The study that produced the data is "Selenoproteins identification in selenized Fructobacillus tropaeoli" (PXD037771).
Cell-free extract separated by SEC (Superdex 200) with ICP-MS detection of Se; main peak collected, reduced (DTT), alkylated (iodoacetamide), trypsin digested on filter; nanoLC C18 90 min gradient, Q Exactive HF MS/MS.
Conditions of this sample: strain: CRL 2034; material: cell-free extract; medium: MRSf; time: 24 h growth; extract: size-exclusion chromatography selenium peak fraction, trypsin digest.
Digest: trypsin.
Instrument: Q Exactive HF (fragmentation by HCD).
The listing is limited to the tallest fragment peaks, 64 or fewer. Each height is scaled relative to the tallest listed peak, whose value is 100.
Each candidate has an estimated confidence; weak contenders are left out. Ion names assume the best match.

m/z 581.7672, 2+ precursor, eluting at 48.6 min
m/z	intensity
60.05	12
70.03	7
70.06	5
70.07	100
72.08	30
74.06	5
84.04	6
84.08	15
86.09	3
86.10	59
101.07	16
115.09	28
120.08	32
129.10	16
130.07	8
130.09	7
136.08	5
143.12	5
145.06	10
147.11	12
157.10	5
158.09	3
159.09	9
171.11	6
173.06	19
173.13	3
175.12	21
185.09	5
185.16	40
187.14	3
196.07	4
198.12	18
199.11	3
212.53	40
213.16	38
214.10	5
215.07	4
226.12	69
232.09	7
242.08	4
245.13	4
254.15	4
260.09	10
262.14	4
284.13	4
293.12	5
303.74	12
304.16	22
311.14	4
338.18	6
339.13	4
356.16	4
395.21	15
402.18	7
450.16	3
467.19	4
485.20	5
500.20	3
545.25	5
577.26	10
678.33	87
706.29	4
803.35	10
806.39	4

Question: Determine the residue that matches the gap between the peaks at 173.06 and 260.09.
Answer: The spacing of 87.03 matches serine (S), whose residue mass is 87.03.

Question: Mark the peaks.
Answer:
- 175.12: y1
- 338.18: y2
- 395.21: y3
- 678.33: y5
- 806.39: y6
- 173.06: b2
- 260.09: b3
- 485.20: b5
- 158.09: y1-NH3
- 242.08: b3-H2O
- 339.13: b4-H2O
- 467.19: b5-H2O
- 145.06: a2
- 232.09: a3
- 60.05: immonium S
- 70.07: immonium P
- 84.04: immonium Q-NH3
- 101.07: immonium Q
- 136.08: immonium Y
- 159.09: immonium W

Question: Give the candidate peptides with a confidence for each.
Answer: N[Deamidated]GSPQPWGYR
Match confidence: 0.99
Could also be: none

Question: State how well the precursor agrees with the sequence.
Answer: With a calculated m/z of 581.7674, the error comes to -0.4 ppm.